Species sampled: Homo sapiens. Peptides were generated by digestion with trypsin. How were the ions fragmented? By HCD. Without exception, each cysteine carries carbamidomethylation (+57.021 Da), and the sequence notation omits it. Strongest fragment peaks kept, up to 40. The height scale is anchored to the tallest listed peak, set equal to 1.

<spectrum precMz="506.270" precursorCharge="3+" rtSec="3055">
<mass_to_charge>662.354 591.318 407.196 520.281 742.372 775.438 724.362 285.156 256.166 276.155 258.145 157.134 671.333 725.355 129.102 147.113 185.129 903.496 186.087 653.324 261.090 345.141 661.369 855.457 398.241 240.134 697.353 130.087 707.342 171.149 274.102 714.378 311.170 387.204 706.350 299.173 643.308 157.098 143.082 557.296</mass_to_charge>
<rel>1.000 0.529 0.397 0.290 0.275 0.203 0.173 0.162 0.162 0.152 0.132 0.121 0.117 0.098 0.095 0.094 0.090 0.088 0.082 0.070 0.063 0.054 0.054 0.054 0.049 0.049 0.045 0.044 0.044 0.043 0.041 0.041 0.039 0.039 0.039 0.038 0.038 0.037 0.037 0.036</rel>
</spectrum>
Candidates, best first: {"VGQLSEGAIAAIMQ[+0.9840]K": "90%"}
Organism: Homo sapiens
Neutral mass: 1515.788 Da
Order not fixed by the main ion series: V1-G2, S5-E6
Peak assignments: 129.102: a(2)+ | 130.087: y(1)-NH3+ | 143.082: int AA | 147.113: y(1)+ | 157.098: b(2)+ | 157.134: int AI-CO | 185.129: int AI | 186.087: int GQ | 256.166: int AIA | 258.145: y(2)-H2O+ | 261.090: int MQ[+0.9840] | 274.102: int SEG | 276.155: y(2)+ | 285.156: b(3)+ | 299.173: int GQL | 345.141: int SEGA | 387.204: int AAIM | 398.241: b(4)+ | 407.196: y(3)+ | 520.281: y(4)+ | 591.318: y(5)+ | 653.324: b(7)-H2O+ | 662.354: y(6)+ | 671.333: b(7)+ | 714.378: a(8)+ | 724.362: b(8)-H2O+ | 742.372: b(8)+ | 775.438: y(7)+ | 855.457: b(9)+ | 903.496: y(9)+